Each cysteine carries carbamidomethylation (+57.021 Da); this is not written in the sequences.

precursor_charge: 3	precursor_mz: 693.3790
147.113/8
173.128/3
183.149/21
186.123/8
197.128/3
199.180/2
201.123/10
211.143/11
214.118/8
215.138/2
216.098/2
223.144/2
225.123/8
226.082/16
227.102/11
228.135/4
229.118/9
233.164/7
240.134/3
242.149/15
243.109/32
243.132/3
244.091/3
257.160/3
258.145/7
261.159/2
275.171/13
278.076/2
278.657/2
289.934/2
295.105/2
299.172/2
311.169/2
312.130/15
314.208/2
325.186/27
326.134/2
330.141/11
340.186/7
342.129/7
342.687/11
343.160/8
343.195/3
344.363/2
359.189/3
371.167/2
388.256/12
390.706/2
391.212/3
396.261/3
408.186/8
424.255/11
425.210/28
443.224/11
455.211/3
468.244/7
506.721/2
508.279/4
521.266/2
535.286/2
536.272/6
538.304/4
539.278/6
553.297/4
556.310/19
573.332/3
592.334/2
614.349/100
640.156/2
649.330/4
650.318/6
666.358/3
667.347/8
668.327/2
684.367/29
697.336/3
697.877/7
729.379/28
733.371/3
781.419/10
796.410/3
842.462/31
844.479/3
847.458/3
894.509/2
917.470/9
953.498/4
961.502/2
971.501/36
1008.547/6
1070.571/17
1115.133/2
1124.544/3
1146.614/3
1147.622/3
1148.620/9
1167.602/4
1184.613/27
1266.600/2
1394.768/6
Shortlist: {"NQSLLQPLNVEIDPEIQK": "confident"}
Mods: none | Molecular formula: C91H152N24O31 | Protein: Keratin, type II cytoskeletal 1 (KRT1, P04264)
Fragment matches: y1 +K = 147.11; y2 +Q = 275.17; y3 +I = 388.26; y5 +PE = 614.35; y6 +D = 729.38; y7 +I = 842.46; y8 +E = 971.50; y9 +V = 1070.57; y10 +N = 1184.61; y12(2+) +PL = 697.88; b2 +NQ = 243.11; b3 +S = 330.14; b4 +L = 443.22; b5 +L = 556.31; b6 +Q = 684.37; b7 +P = 781.42; b8 +L = 894.51; b9 +N = 1008.55; y2-H2O = 257.16; y2-NH3 = 258.15; y8-H2O = 953.50; b2-NH3 = 226.08; b3-H2O = 312.13; b4-H2O = 425.21; b5-H2O = 538.30; b5-NH3 = 539.28; b6-H2O = 666.36; b6-NH3 = 667.35; int(SL-CO) = 173.13; int(PL-CO) = 183.15; int(NV-CO) = 186.12; int(SL) = 201.12; int(PL) = 211.14; int(NV) = 214.12; int(EI-CO) = 215.14; int(QS) = 216.10; int(EI-H2O) = 225.12; int(PE) = 227.10; int(LN) = 228.14; int(VE) = 229.12; int(LQ) = 242.15; int(EI) = 243.13; int(SLL) = 314.21; int(PLN) = 325.19; int(PEI) = 340.19; int(DPE) = 342.13; int(NVE) = 343.16; int(PLNV) = 424.26; int(EIDP) = 455.21; int(PEIQ) = 468.24; int(PLNVE) = 553.30

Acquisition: The sample material stems from Homo sapiens. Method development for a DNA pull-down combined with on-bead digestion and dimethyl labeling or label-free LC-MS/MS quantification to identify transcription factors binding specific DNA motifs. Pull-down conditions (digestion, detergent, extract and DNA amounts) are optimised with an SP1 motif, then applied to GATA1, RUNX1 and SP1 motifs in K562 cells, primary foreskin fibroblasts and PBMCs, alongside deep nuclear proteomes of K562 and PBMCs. The sample: method: label-free. Fragmented by HCD.